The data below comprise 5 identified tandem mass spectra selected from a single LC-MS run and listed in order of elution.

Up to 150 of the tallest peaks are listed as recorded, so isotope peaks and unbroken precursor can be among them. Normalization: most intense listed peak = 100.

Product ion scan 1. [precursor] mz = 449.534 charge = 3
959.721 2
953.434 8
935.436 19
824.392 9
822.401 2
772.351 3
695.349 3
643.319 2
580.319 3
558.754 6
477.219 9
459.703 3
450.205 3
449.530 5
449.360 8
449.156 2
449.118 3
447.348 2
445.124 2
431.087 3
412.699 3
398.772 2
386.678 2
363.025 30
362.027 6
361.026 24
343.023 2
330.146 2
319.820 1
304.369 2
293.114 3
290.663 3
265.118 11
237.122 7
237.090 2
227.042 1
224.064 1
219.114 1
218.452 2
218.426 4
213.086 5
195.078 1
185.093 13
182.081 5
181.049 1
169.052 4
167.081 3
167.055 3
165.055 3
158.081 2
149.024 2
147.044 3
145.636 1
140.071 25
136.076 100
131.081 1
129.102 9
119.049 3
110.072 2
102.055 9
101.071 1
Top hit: ETYEEDRKNY, 0.99
Order not shown by the fragments: E1-T2, R7-N9
Peaks accounted for:
* 102.055 = a1
* 136.076 = immonium Y
* 182.081 = y1
* 213.086 = b2-H2O
* 237.122 = internal-TY-CO
* 265.118 = internal-TY
* 290.663 = y4++
* 293.114 = internal-YE
* 412.699 = y6++
* 477.219 = y7++
* 558.754 = y8++
* 580.319 = y4
* 695.349 = y5
* 824.392 = y6
* 953.434 = y7

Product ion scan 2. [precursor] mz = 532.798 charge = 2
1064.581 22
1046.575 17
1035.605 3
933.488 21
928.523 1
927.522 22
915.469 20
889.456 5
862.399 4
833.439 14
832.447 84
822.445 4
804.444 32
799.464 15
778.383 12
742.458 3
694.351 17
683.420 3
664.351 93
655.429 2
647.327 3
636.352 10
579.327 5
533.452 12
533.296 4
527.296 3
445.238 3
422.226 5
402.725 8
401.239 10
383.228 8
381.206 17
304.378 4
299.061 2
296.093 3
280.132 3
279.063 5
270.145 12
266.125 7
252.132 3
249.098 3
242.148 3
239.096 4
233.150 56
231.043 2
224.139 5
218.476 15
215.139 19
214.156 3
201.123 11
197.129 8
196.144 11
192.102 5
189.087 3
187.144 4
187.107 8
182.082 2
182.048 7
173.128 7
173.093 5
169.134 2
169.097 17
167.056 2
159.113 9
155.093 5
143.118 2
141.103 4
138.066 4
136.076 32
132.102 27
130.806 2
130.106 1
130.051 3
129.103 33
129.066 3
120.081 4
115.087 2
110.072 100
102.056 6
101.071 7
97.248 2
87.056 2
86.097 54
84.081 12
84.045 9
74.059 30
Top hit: HQRLEPATL, 0.99
Order not shown by the fragments: L4-E5
Peaks accounted for:
* 74.059 = immonium T
* 84.045 = immonium E-H2O
* 86.097 = immonium L/I
* 101.071 = immonium Q
* 102.056 = immonium E
* 110.072 = immonium H
* 132.102 = y1
* 141.103 = internal-PA-CO
* 169.097 = internal-PA
* 173.093 = internal-AT
* 215.139 = y2-H2O
* 233.150 = y2
* 249.098 = b2-NH3
* 252.132 = internal-PAT-H2O
* 266.125 = b2
* 270.145 = internal-PAT
* 381.206 = b6++
* 383.228 = y4-H2O
* 401.239 = y4
* 422.226 = b3
* 527.296 = internal-QRLE
* 647.327 = b5-NH3
* 664.351 = b5
* 799.464 = y7
* 804.444 = a7
* 832.447 = b7
* 915.469 = b8-H2O
* 927.522 = y8
* 928.523 = y8 isotope
* 933.488 = b8
* 1064.581 = p

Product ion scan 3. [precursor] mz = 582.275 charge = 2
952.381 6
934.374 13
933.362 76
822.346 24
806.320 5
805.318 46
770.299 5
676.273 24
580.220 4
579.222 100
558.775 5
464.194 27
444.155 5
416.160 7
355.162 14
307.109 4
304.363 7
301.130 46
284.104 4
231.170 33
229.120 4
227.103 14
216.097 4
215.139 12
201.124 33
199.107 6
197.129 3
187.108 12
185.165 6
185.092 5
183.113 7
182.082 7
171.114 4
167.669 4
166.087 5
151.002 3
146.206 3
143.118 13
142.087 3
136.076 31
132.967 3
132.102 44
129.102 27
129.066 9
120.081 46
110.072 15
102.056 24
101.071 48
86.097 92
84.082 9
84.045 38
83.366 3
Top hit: YHYDPEQVI, 0.99
Order not shown by the fragments: Y1-H2
Peaks accounted for:
* 84.045 = immonium E-H2O
* 86.097 = immonium L/I
* 101.071 = immonium Q
* 102.056 = immonium E
* 110.072 = immonium H
* 132.102 = y1
* 136.076 = immonium Y
* 199.107 = internal-PE-CO
* 227.103 = internal-PE
* 231.170 = y2
* 301.130 = b2
* 355.162 = internal-PEQ
* 416.160 = internal-HYD
* 464.194 = b3
* 579.222 = b4
* 580.220 = b4 isotope
* 676.273 = b5
* 805.318 = b6
* 806.320 = b6 isotope

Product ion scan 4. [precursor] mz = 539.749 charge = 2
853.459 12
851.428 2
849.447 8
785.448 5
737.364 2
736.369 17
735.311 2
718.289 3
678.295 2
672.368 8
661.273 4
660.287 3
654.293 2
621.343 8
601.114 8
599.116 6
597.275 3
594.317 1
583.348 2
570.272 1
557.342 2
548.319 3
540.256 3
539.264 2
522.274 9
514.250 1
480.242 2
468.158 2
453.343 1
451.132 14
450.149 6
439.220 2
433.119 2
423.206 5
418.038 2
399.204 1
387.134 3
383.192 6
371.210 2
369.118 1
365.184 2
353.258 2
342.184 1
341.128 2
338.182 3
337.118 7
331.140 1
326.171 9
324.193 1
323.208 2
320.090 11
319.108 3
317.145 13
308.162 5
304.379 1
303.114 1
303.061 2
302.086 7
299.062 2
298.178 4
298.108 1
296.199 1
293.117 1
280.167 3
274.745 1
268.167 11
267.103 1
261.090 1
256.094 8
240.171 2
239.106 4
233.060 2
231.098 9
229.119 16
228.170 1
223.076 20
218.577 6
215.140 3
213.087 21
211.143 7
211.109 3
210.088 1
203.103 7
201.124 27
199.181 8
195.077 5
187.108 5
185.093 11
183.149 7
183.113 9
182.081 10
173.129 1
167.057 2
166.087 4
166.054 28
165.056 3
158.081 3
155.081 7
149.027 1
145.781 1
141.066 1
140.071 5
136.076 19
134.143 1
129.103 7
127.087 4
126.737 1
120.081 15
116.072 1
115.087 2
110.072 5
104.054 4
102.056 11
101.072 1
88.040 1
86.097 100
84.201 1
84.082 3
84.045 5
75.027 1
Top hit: ETIGPLMNGM(+15.99), 0.99
Order not shown by the fragments: E1-T2, P5-L6
Peaks accounted for:
* 84.045 = immonium E-H2O
* 86.097 = immonium L/I
* 102.056 = a1
* 104.054 = immonium M
* 166.054 = y1
* 167.057 = y1 isotope
* 203.103 = a2
* 213.087 = b2-H2O
* 223.076 = y2
* 231.098 = b2
* 268.167 = internal-IGP
* 303.114 = internal-MNG
* 319.108 = y3-H2O
* 320.090 = y3-NH3
* 326.171 = b3-H2O
* 337.118 = y3
* 342.184 = internal-PLM
* 383.192 = b4-H2O
* 399.204 = internal-GPLM
* 450.149 = y4-H2O
* 451.132 = y4-NH3
* 468.158 = y4
* 480.242 = b5-H2O
* 661.273 = y6-NH3
* 678.295 = y6
* 718.289 = y7-NH3
* 735.311 = y7

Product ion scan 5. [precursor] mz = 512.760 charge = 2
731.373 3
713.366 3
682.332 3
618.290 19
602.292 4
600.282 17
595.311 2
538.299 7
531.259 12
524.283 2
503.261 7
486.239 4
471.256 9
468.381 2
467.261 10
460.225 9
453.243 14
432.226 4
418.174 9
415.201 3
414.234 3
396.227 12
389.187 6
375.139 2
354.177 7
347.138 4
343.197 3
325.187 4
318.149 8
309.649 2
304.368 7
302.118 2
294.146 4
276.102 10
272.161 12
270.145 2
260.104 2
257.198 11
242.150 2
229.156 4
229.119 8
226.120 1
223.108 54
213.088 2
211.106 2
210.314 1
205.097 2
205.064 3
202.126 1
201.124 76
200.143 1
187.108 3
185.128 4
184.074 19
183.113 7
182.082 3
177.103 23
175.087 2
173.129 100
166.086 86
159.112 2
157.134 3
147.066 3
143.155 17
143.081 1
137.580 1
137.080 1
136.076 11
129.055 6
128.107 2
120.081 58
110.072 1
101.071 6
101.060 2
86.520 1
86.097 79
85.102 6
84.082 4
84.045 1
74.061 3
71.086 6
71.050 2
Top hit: TVAAAGM(+15.99)LAGF, 0.99
Order not shown by the fragments: T1-V2
Peaks accounted for:
* 74.061 = a1
* 86.097 = immonium L/I
* 120.081 = immonium F
* 143.081 = internal-AA
* 157.134 = internal-LA-CO
* 166.086 = y1
* 173.129 = a2
* 183.113 = b2-H2O
* 185.128 = internal-LA
* 201.124 = b2
* 202.126 = b2 isotope
* 205.064 = internal-GM(+15.99)
* 205.097 = y2-H2O
* 223.108 = y2
* 242.150 = internal-VAA
* 272.161 = b3
* 276.102 = internal-AGM(+15.99)
* 294.146 = y3
* 318.149 = internal-GM(+15.99)L
* 325.187 = b4-H2O
* 343.197 = b4
* 347.138 = internal-AAGM(+15.99)
* 389.187 = internal-AGM(+15.99)L
* 396.227 = b5-H2O
* 414.234 = b5
* 453.243 = b6-H2O
* 471.256 = b6
* 600.282 = b7-H2O
* 618.290 = b7
* 713.366 = b8-H2O
* 731.373 = b8

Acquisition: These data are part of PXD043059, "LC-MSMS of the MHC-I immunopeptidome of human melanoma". The material is from Homo sapiens. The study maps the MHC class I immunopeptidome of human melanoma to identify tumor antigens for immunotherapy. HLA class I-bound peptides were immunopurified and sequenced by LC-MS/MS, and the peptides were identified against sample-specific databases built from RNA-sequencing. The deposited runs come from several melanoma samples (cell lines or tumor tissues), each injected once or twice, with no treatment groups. The peptides under study were measured in the absence of a protease digestion step. MS/MS acquired on orbitrap.